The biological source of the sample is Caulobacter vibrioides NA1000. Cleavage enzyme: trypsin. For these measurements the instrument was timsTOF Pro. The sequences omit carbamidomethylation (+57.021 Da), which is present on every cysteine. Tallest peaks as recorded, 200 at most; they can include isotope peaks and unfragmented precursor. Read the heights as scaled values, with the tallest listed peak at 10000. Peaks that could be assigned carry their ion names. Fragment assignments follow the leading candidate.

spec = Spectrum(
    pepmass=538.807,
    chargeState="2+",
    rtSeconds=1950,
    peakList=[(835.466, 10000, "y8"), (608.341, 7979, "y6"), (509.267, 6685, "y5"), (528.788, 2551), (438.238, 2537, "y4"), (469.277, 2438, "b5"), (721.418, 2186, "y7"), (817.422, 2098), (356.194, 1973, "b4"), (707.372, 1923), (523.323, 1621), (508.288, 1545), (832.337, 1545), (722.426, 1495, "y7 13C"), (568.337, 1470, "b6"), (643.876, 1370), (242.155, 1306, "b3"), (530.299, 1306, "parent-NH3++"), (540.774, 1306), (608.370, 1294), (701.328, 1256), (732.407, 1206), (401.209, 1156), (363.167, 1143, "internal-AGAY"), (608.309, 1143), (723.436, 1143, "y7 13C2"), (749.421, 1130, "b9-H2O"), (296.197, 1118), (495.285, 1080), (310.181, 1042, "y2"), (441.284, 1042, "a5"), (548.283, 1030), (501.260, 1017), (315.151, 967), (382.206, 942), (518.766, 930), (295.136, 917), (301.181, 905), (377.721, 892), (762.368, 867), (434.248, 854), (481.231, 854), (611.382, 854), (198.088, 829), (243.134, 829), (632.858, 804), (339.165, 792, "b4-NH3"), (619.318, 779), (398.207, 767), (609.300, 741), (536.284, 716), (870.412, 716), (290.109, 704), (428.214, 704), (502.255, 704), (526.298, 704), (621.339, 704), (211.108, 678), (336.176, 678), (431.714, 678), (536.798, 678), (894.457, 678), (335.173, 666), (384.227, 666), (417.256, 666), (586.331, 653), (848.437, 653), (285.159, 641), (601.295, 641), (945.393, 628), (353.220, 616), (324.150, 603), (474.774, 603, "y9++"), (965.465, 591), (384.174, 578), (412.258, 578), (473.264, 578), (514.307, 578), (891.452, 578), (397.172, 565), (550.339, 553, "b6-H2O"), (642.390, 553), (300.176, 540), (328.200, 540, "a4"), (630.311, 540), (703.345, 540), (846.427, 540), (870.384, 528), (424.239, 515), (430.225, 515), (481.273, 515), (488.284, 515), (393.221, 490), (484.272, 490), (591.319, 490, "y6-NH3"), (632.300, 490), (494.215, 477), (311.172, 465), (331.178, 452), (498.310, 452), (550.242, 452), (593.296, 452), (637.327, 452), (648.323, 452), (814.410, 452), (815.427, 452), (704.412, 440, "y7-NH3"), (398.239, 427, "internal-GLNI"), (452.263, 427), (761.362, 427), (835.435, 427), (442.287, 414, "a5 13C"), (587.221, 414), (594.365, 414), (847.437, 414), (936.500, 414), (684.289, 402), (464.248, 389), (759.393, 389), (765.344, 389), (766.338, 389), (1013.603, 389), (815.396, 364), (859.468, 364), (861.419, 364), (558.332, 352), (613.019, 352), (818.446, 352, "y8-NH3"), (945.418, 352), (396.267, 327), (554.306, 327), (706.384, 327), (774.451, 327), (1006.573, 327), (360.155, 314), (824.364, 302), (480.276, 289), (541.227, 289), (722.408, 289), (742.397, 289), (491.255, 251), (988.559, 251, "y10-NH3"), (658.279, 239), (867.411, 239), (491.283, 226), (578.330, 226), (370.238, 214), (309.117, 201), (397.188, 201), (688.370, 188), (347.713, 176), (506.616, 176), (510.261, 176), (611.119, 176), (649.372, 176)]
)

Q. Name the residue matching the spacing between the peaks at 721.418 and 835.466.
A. The peaks are 114.048 apart, matching asparagine (N) with residue mass 114.043.

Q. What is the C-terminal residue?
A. K, lysine.

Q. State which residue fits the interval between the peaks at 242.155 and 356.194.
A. Peak-to-peak difference 114.039; matches asparagine (N), residue mass 114.043.

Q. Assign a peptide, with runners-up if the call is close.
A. AGLNIVAGAYK
Confidence: confident
Alternative assignments: none